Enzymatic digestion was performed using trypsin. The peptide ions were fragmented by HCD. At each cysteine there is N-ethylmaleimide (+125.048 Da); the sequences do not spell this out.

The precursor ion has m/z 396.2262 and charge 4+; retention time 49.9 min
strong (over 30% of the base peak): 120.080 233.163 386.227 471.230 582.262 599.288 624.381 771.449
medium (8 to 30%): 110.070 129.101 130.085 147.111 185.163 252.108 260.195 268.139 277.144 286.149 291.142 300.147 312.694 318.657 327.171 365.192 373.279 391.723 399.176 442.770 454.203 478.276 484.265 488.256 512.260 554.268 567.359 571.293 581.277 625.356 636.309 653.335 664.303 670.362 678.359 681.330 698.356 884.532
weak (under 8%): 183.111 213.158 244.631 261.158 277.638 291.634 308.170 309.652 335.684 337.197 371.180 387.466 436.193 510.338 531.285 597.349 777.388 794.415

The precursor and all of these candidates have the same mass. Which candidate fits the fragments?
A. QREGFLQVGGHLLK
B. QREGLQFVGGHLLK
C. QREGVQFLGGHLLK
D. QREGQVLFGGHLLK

Option D. In terms of matched b and y ions, the counts are 9 for A, 8 for B, 11 for C and 15 for D.

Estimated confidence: 99%
Peak annotations:
- y1+, 147.111
- y2+, 260.195
- y3+, 373.279
- y4+, 510.338
- y5+, 567.359
- y6+, 624.381
- y6++, 312.694
- y7+, 771.449
- y7++, 386.227
- y8+, 884.532
- y8++, 442.770
- b4+, 471.230
- b5+, 599.288
- b5++, 300.147
- b6+, 698.356
- y1-H2O+, 129.101
- y1-NH3+, 130.085
- b2-NH3+, 268.139
- b4-NH3+, 454.203
- b5-H2O+, 581.277
- b5-NH3+, 582.262
- b5-H2O++, 291.142
- b5-NH3++, 291.634
- b6-NH3+, 681.330
- b7-NH3+, 794.415
- b12-NH3++, 653.335
- a5+, 571.293
- a6+, 670.362
- precursor-H2O++++, 391.723
- internal VL-CO, 185.163
- internal VL, 213.158
- internal LF-CO, 233.163
- internal GGH, 252.108
- internal LF, 261.158
- internal RE, 286.149
- internal GHL, 308.170
- internal GGHL, 365.192
- internal FGGH, 399.176
- imm H, 110.070
- imm F, 120.080